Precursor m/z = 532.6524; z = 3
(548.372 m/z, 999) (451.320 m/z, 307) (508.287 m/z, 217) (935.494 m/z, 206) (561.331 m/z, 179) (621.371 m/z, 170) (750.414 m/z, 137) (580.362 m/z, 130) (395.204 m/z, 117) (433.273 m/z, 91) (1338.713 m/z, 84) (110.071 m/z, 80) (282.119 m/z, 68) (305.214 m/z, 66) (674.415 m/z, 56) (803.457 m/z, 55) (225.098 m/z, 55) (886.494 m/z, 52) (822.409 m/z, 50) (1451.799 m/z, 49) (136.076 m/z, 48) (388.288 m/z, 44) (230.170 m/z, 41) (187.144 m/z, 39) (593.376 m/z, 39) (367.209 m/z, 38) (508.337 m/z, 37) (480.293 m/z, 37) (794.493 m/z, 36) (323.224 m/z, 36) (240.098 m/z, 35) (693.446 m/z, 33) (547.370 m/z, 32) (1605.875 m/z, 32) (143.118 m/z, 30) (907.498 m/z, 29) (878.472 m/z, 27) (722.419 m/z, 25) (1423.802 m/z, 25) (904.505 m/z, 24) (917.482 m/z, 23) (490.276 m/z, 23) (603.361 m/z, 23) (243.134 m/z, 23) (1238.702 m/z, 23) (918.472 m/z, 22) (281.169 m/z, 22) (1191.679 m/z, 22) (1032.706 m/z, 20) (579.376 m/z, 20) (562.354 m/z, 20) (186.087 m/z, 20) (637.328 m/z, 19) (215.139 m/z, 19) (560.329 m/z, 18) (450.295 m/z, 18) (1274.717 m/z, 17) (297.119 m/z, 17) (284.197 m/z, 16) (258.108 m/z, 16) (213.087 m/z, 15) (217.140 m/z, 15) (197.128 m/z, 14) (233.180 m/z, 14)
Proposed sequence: SHGLLIEQGIPK[TMTpro] (confidence 99%)
Modified residues: a TMTpro tag on K12
Formula: C66[13C]7H123N17[15N]2O20
Calculated monoisotopic mass: 1594.9367 Da
Precursor mass error: -0.9 ppm
Share of listed intensity explained: 66%
Backbone bonds with an ion: 10 of 11
Order taken from the database: S1-H2
Annotation:
* 548.372 = y2
* 451.320 = y1
* 508.287 = b5
* 935.494 = b9
* 621.371 = b6
* 750.414 = b7
* 395.204 = b4
* 110.071 = imm H
* 282.119 = b3
* 305.214 = intact tag
* 225.098 = b2
* 593.376 = a6
* 367.209 = a4
* 480.293 = a5
* 240.098 = int. EQ-H2O
* 907.498 = a9
* 878.472 = b8
* 722.419 = a7
* 917.482 = b9-H2O
* 490.276 = b5-H2O
* 603.361 = b6-H2O
* 243.134 = int. IE
* 918.472 = b9-NH3
* 186.087 = int. QG
* 215.139 = int. IE-CO
* 284.197 = int. GLL
* 258.108 = int. EQ

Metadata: Origin (species): Rattus norvegicus. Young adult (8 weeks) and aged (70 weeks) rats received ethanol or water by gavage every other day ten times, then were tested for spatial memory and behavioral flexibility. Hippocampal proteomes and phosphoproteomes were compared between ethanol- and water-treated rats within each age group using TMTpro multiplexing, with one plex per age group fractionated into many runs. The protein sample was treated with trypsin for digestion. The data come from Q Exactive HF.